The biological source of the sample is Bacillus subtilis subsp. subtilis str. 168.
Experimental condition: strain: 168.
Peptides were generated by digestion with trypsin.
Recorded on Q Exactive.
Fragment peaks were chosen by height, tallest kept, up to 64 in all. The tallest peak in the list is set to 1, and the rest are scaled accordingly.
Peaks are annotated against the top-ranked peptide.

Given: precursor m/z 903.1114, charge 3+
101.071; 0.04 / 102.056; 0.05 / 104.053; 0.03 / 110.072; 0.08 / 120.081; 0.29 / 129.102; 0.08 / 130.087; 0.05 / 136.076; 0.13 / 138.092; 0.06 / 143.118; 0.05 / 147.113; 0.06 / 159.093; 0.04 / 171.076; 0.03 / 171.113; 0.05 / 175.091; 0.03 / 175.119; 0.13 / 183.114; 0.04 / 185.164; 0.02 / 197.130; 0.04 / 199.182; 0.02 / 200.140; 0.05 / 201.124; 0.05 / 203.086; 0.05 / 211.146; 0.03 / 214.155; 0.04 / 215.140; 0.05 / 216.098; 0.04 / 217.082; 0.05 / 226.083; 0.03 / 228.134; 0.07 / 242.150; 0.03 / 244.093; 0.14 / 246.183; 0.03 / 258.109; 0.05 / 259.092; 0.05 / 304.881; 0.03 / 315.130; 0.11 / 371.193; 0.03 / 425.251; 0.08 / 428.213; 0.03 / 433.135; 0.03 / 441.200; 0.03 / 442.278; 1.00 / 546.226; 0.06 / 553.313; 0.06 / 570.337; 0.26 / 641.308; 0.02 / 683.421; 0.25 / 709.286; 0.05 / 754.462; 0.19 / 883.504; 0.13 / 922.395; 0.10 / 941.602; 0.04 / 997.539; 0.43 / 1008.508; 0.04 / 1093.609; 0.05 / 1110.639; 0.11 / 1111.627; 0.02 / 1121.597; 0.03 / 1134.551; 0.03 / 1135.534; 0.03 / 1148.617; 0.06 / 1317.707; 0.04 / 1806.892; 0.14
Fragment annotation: 175.119 is y(1), 442.278 is y(4), 570.337 is y(5), 683.421 is y(6), 754.462 is y(7), 883.504 is y(8), 997.539 is y(9), 1110.639 is y(10), 203.086 is b(2), 433.135 is b(4), 546.226 is b(5), 709.286 is b(6), 922.395 is b(8), 425.251 is y(4)-NH3, 553.313 is y(5)-NH3, 1093.609 is y(10)-NH3, 175.091 is a(2), 143.118 is internal GL-CO, 171.113 is internal GL, 200.140 is internal IN-CO, 214.155 is internal LQ-CO, 216.098 is internal NE-CO, 217.082 is internal SE, 226.083 is internal NE-H2O, 228.134 is internal IN, 242.150 is internal LQ, 244.093 is internal NE, 315.130 is internal NEA, 428.213 is internal INEA, 101.071 is imm(Q), 102.056 is imm(E), 104.053 is imm(M), 136.076 is imm(Y)
Best candidate: MAN[Deamidated]DIYNVGSTTSELINEALQPGLR [95%]
Modifications: deamidation on N3
Molecular formula: C115H187N31O42S
Monoisotopic mass: 2706.3171 Da
Share of listed intensity explained: 70%
Taxon: Bacillus subtilis
Neutral mass: 2706.312 Da